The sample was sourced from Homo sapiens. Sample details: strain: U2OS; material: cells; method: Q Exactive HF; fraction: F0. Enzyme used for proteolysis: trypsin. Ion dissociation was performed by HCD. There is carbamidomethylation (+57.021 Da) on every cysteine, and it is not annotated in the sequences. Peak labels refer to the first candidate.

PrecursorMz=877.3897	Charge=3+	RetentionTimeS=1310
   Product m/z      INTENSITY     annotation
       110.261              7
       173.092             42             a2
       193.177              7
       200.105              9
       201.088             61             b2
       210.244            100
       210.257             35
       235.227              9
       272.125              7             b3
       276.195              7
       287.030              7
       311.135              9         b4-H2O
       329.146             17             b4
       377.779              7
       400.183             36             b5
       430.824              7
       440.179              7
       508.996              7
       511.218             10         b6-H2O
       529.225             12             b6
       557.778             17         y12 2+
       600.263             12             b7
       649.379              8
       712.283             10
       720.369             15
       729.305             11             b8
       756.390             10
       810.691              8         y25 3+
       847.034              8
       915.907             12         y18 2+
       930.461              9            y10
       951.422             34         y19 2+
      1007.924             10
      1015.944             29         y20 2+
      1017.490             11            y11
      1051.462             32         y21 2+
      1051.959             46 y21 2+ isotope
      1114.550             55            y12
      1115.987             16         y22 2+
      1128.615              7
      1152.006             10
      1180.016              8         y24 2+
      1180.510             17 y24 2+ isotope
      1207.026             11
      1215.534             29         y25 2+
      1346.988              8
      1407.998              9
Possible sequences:
  AEAGAEAEAEEENTNPSSSGSAHSVAK (very high)
Modifications: none; Intensity explained: 63%; Bonds covered: 11 of 26; Source protein: Homeobox protein Hox-C11 (HOXC11, O43248); Order not fixed by the main ion series: A1-E2, E10-N15, S18-K27